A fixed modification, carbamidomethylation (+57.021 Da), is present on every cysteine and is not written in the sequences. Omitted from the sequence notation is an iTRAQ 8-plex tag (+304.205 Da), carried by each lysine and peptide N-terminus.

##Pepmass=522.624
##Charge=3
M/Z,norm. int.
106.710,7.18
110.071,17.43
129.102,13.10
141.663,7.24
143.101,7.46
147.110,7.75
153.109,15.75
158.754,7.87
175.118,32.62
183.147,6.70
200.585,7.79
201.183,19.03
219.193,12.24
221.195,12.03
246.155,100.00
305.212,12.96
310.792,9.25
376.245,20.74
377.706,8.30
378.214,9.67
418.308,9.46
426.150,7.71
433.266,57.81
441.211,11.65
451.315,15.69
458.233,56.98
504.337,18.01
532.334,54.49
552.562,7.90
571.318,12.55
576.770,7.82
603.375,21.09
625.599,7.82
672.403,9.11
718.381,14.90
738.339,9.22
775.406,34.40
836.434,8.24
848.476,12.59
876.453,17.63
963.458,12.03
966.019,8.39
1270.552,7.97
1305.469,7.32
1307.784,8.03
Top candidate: AGVASTGFLPDAR (0.99)
Modified residues: only the fixed ones | Chemical formula: C62[13C]7H112N19[15N]O21 | Matched intensity: 63% | Backbone bonds with an ion: 11 of 12 | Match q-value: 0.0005 | Taxon: Phaeodactylum tricornutum
Assignments:
mz,ion
175.118,y1
246.155,y2
458.233,y4
571.318,y5
718.381,y6
775.406,y7
876.453,y8
376.245,b1
433.266,b2
532.334,b3
603.375,b4
848.476,b7
441.211,y4-NH3
672.403,b5-H2O
504.337,a3
305.212,cleaved tag

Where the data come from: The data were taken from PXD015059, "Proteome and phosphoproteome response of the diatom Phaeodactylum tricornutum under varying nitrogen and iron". Sample species: Phaeodactylum tricornutum. Conditions of this sample: material: cells. Digestion was done with trypsin. Spectrometer: LTQ Orbitrap Velos.